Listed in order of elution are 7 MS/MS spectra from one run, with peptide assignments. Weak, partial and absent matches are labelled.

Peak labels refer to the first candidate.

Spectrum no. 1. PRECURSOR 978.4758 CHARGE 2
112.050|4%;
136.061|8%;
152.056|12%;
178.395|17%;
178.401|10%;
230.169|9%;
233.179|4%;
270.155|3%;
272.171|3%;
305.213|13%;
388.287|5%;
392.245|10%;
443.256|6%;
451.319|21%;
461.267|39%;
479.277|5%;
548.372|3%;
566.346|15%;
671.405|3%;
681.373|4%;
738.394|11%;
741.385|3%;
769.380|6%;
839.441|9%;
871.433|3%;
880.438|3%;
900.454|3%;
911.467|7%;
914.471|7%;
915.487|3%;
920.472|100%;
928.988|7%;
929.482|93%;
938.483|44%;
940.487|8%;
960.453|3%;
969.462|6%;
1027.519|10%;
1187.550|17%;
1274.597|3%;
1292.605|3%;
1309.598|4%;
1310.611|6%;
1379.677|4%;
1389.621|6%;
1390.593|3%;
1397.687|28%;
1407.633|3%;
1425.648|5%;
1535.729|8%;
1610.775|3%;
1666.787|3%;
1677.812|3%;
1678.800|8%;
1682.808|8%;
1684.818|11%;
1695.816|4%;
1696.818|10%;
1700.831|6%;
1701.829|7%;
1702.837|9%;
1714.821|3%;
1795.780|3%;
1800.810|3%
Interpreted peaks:
305.213: intact tag
392.245: b1
451.319: y1
461.267: b2-H3PO4
566.346: y2
671.405: b4-H3PO4
681.373: y3
738.394: y4
741.385: a4
769.380: b4
839.441: y5
929.482: p-H3PO4++
940.487: y6
969.462: p-H2O++
1027.519: y7
1187.550: y8
1292.605: b10-H3PO4
1379.677: y10-H2O
1390.593: b10
1397.687: y10
1407.633: b11-H3PO4
Call: [+304.2071]-SS[+79.9663]PIC[+57.0215]STTGDDK[+304.2071], high
Monoisotopic mass: 1954.9204 Da
Precursor error: +8.5 ppm
Protein match: A-kinase anchor protein 13 (AKAP13, Q12802)
Precursor neutral mass: 1954.937 Da

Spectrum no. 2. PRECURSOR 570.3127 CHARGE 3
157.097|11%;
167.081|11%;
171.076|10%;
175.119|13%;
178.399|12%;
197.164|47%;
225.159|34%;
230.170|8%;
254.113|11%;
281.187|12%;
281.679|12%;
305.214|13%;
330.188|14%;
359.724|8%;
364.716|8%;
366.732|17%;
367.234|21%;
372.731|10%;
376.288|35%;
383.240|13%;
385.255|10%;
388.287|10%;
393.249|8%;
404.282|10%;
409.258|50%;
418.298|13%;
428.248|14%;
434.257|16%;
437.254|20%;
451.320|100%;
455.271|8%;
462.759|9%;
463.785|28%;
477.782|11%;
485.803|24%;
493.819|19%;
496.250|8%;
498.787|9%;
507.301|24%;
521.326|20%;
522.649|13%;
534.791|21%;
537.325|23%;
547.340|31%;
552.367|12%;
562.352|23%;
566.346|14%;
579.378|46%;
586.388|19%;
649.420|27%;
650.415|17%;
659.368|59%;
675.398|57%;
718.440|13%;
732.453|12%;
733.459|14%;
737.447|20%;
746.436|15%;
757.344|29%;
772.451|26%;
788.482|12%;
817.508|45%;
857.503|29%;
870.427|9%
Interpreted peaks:
281.679: y2-NH3++
305.214: intact tag
418.298: b1
451.320: y1
562.352: y2-NH3
579.378: y2
650.415: y3
659.368: b4-H3PO4
737.447: y4
757.344: b4
772.451: b5-H3PO4
870.427: b5
Call: [+304.2071]-LGS[+79.9663]DLTSAQK[+304.2071] at M+1, very high
Monoisotopic mass: 1706.9101 Da
Protein match: Golgin subfamily A member 3 (GOLGA3, Q08378)
Precursor neutral mass: 1707.916 Da (M+1 peak)

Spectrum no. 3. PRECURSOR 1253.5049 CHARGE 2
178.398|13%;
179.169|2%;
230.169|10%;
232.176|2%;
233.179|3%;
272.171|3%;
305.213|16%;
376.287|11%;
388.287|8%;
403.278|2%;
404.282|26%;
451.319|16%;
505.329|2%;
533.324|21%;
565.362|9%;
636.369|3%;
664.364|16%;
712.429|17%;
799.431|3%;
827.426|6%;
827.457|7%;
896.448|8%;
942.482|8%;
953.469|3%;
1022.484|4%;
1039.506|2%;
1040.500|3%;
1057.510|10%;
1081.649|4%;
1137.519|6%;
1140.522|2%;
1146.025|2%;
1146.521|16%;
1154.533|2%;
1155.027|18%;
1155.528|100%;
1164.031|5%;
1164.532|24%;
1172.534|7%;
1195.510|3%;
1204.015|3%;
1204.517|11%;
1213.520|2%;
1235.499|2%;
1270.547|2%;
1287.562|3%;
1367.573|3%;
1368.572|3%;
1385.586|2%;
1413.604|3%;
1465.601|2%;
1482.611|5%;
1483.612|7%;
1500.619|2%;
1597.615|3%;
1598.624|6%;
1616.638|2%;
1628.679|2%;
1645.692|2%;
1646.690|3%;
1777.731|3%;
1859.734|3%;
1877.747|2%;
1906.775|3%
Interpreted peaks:
305.213: intact tag
376.287: a1
404.282: b1
451.319: y1
505.329: a2
533.324: b2
565.362: y2
636.369: a3
664.364: b3
712.429: y3
799.431: a4
827.426: b4
827.457: y4
896.448: b5-H3PO4
942.482: y5
953.469: b6-H3PO4
1039.506: y6-H2O
1040.500: y6-H2O 13C
1057.510: y6
1154.533: y7-H2O
1155.528: y7-H2O 13C
1172.534: y7
1204.015: p-H3PO4++
1204.517: p-H3PO4++ 13C
1235.499: b8-H3PO4
1270.547: y8-NH3
1287.562: y8
1413.604: y10-H3PO4
Call: [+304.2071]-VEMYS[+79.9663]GS[+79.9663]DDDDDFNK[+304.2071] at M+1, very high
Monoisotopic mass: 2503.9989 Da
Protein match: Eukaryotic translation initiation factor 5B (EIF5B, O60841)
Precursor neutral mass: 2504.995 Da (M+1 peak)

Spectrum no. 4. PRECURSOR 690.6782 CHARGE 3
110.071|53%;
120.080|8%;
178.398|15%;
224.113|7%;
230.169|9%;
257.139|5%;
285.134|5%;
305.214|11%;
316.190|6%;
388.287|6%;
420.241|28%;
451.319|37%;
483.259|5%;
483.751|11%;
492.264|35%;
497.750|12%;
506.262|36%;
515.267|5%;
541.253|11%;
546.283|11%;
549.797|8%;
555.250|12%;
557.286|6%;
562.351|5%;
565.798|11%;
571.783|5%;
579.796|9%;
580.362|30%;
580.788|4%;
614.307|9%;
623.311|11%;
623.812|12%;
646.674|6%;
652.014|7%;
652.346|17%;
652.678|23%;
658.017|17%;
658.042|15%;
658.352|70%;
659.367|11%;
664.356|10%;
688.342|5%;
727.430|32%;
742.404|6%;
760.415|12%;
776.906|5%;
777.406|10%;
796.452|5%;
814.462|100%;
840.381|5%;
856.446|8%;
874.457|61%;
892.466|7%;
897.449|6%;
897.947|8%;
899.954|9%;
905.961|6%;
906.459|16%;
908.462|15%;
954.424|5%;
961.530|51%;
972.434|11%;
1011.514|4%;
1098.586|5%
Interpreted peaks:
110.071: imm. H
120.080: imm. F
257.139: HF-CO internal
285.134: HF internal
305.214: intact tag
420.241: b1
451.319: y1
506.262: b7-H3PO4++
546.283: b3-H3PO4
549.797: y6++
555.250: b7++
562.351: y2-H2O
579.796: b8-H3PO4++
580.362: y2
623.311: b9-H3PO4++
623.812: b9-H3PO4++ 13C
658.017: p-H3PO4+++
659.367: b4-H3PO4
727.430: y3
760.415: b5-H3PO4
776.906: y11-H3PO4++
777.406: y11-H3PO4++ 13C
796.452: y4-H2O
814.462: y4
840.381: b5-H2O
874.457: b6-H3PO4
954.424: b6-H2O
961.530: y5
972.434: b6
1011.514: b7-H3PO4
1098.586: y6
Call: [+304.2071]-N[+0.9840]GS[+79.9663]LTNHFSFEK[+304.2071], high
Monoisotopic mass: 2069.0116 Da
Precursor error: +0.6 ppm
Protein match: Trifunctional purine biosynthetic protein adenosine-3 (GART, P22102)
Precursor neutral mass: 2069.013 Da

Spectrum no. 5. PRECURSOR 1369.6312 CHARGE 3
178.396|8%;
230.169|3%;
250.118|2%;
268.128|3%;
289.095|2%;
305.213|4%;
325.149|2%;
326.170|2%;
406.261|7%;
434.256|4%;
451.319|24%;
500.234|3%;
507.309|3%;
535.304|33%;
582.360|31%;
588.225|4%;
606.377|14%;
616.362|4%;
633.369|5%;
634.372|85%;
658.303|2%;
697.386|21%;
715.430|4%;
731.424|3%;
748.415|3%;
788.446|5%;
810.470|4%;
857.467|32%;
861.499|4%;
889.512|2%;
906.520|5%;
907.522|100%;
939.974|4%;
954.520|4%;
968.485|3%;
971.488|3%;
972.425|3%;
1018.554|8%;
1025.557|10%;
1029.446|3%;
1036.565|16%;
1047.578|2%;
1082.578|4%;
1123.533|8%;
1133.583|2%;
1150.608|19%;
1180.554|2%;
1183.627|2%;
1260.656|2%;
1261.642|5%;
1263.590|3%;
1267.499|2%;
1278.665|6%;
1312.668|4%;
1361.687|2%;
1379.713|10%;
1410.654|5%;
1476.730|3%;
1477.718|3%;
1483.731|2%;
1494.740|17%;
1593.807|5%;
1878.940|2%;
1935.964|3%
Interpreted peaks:
289.095: C[+57.0215]Q internal
305.213: intact tag
326.170: EVP internal
406.261: b1
451.319: y1
500.234: PSTVD internal
507.309: a2
535.304: b2
582.360: y2
606.377: a3
616.362: b3-H2O
634.372: b3
697.386: y3
731.424: b4
788.446: b5
810.470: y4
857.467: b6-H3PO4
889.512: y5-H2O
907.522: y5
939.974: y14++
954.520: b7-H3PO4
968.485: y15++
1018.554: y6-H2O
1025.557: b8-H3PO4
1036.565: y6
1082.578: b9-H3PO4
1123.533: b8
1133.583: y7-NH3
1150.608: y7
1180.554: b9
1183.627: b10-H3PO4
1260.656: y8-H2O
1261.642: y8-NH3
1263.590: b10-H2O
1278.665: y8
1312.668: b11-H3PO4
1379.713: y9
1410.654: b11
1476.730: y10-H2O
1477.718: y10-NH3
1483.731: b13-H3PO4
1494.740: y10
1593.807: y11
1878.940: y14
1935.964: y15
Call: [+304.2071]-TEVPGS[+79.9663]PAGTEGNC[+57.0215]QEATGPSTVDTQNEPLDMK[+304.2071] at M+1, high
Monoisotopic mass: 4104.8790 Da
Protein match: Leucine-rich repeat flightless-interacting protein 1 (LRRFIP1, Q32MZ4)
Precursor neutral mass: 4105.872 Da (M+1 peak)

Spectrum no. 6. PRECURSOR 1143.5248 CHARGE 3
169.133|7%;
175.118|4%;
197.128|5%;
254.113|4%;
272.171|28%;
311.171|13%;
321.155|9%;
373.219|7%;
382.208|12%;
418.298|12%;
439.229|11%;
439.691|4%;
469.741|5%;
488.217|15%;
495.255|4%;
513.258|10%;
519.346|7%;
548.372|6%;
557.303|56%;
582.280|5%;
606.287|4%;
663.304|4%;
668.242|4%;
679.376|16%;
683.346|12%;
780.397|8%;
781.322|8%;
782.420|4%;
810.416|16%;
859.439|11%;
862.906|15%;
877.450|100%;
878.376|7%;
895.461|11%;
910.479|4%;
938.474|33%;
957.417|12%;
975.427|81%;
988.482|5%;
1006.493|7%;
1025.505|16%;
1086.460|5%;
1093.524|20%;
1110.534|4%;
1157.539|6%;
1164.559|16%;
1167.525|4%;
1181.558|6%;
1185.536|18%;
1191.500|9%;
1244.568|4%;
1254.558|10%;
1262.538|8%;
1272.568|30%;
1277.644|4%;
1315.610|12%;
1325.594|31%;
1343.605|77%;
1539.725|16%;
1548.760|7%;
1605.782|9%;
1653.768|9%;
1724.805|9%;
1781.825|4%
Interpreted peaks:
169.133: PV-CO internal
175.118: y1
197.128: PV internal
272.171: y2
311.171: PVN internal
373.219: y3
382.208: APVN internal
418.298: b1
439.229: y9-H3PO4++
439.691: y8++
488.217: y9++
519.346: b2
557.303: y5
679.376: b3
683.346: y7-H3PO4
780.397: y8-H3PO4
781.322: y7
782.420: a4
810.416: b4
877.450: y9-H3PO4
878.376: y8
910.479: a5
938.474: b5
957.417: y9-H2O
975.427: y9
1006.493: y10-H3PO4
1025.505: b6
1086.460: y10-H2O
1093.524: y11-H3PO4
1110.534: p-H3PO4+++
1157.539: a7
1164.559: y12-H3PO4
1167.525: b7-H2O
1185.536: b7
1191.500: y11
1244.568: a8
1254.558: b8-H2O
1262.538: y12
1272.568: b8
1277.644: y13-H3PO4
1315.610: a9
1325.594: b9-H2O
1343.605: b9
1539.725: b11
1548.760: y16-H3PO4
1605.782: y17-H3PO4
1653.768: b12
1724.805: b13
1781.825: b14
Call: [+304.2071]-LTC[+57.0215]MQSC[+57.0215]SAPVNAGPSSLASEPPGS[+79.9663]PSTPR at M+1, very high
Monoisotopic mass: 3426.5580 Da
Protein match: Tonsoku-like protein (TONSL, Q96HA7)
Precursor neutral mass: 3427.553 Da (M+1 peak)

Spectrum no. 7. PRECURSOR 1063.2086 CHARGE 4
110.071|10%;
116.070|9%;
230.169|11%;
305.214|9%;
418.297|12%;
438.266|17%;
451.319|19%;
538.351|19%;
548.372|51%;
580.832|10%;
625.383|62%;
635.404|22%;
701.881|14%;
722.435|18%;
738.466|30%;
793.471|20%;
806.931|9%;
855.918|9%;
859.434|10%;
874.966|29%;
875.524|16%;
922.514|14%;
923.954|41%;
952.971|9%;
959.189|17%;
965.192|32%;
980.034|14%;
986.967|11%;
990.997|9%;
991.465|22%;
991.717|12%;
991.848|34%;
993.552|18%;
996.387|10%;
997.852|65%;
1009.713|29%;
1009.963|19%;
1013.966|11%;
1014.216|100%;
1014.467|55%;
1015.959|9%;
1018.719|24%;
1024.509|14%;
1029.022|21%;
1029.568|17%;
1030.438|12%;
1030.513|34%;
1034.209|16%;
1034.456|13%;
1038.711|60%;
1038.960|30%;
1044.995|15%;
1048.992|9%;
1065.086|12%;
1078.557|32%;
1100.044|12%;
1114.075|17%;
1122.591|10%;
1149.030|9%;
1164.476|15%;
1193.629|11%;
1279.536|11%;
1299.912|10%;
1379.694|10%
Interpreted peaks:
110.071: imm. H
305.214: intact tag
418.297: b1
438.266: y5++
451.319: y1
538.351: y2
580.832: b8++
625.383: y3
738.466: y4
875.524: y5
Call: [+304.2071]-IALESEGRPEEQMES[+79.9663]DNC[+57.0215]S[+79.9663]GGDDDWTHLSSK[+304.2071] at M+2, low; else [+304.2071]-IALES[+79.9663]EGRPEEQMESDNC[+57.0215]S[+79.9663]GGDDDWTHLSSK[+304.2071] at M+2, very low; else [+304.2071]-IALES[+79.9663]EGRPEEQMES[+79.9663]DNC[+57.0215]SGGDDDWTHLSSK[+304.2071] at M+2, very low; else [+304.2071]-IALESEGRPEEQMES[+79.9663]DNC[+57.0215]SGGDDDWT[+79.9663]HLSSK[+304.2071] at M+2, very low
Precursor neutral mass: 4248.805 Da (M+2 peak)

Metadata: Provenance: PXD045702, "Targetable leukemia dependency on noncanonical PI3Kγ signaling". Organism: Homo sapiens. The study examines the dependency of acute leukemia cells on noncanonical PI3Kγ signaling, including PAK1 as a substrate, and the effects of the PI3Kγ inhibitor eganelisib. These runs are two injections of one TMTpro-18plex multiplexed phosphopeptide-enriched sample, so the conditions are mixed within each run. The sample: extract: phosphopeptide enrichment (Fe-NTA). The digest was prepared with trypsin. The instrument was Orbitrap Fusion Lumos, and the fragmentation method was HCD.